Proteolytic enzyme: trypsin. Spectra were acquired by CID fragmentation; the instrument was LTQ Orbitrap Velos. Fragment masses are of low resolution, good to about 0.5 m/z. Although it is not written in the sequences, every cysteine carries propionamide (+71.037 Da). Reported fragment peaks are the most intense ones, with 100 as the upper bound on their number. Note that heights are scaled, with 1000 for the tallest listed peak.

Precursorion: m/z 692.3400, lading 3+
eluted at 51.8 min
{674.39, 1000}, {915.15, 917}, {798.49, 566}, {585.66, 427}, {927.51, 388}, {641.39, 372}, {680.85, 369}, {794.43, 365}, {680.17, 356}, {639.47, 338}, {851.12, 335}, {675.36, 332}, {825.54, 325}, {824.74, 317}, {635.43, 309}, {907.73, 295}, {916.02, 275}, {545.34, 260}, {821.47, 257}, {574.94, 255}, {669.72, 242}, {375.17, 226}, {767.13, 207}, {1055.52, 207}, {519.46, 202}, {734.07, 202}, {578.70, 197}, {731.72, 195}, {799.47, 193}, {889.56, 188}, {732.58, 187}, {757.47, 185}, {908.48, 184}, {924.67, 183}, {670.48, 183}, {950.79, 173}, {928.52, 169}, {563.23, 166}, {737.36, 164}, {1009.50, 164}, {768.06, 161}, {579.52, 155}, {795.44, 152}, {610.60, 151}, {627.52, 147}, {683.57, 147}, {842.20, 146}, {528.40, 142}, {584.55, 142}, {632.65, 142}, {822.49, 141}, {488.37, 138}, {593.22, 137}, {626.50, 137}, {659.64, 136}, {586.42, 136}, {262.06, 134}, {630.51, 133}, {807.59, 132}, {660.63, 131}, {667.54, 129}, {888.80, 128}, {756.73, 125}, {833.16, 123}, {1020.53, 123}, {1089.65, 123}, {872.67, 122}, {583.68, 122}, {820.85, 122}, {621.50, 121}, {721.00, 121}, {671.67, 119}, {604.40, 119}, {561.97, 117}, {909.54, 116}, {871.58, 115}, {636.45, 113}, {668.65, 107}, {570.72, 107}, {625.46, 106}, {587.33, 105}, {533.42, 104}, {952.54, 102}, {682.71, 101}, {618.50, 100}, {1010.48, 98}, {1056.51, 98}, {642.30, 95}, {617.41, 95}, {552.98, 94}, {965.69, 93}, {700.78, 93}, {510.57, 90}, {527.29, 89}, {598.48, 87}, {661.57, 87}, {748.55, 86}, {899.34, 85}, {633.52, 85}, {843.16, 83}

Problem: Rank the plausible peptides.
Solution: KVFSTCGPEQEYFLIDK
Est. probability: 99%

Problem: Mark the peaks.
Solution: y_3 or b_3 = 375.17, y_4 = 488.37, y_8++ = 528.40, b_5-H2O = 545.34, b_10++ = 574.94, y_5-H2O = 617.41, y_5 = 635.43, y_5 13C = 636.45, b_11++ = 639.47, y_10++ = 641.39, b_12++ = 721.00, b_6 = 737.36, b_7 or b_13++ = 794.43, y_6 = 798.49, y_6 13C = 799.47, y_13++ = 807.59, y_14++ or b_14++ = 851.12, b_15++ = 907.73, y_15++ = 924.67, y_7 = 927.51, y_7 13C = 928.52, b_9 = 1020.53, y_8 = 1055.52, y_8 13C = 1056.51